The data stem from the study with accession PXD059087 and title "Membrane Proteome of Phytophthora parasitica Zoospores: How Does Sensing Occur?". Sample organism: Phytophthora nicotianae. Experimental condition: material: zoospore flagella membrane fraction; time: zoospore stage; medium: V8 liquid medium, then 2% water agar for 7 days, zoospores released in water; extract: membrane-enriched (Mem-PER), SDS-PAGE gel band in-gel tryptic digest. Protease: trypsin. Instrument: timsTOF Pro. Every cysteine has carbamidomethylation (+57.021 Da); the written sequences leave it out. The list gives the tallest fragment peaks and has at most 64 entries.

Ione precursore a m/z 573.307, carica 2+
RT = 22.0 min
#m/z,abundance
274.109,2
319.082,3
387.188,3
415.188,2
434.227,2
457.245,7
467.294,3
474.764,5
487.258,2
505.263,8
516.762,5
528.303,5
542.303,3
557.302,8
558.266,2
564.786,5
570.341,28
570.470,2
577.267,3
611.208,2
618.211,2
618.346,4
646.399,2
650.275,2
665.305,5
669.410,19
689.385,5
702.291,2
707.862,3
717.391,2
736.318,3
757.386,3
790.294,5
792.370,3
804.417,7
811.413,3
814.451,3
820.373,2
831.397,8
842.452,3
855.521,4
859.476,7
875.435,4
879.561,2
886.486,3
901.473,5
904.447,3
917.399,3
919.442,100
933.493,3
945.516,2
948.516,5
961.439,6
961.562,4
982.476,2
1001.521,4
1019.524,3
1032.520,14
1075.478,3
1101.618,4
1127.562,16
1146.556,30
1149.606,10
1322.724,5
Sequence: LIDDAIAEASK
Match confidence: 99%
Could also be: none in contention
Mods: none; Chemical formula: C49H84N12O19; Calculated mass: 1144.5976 Da; Intensity explained: 36%; Bond coverage: 7 of 10
Fragment matches:
434.23  y4
487.26  y5-H2O
505.26  y5
516.76  y10 2+
564.79  precursor-NH3 2+
618.35  y6
689.39  y7
804.42  y8
919.44  y9
1032.52  y10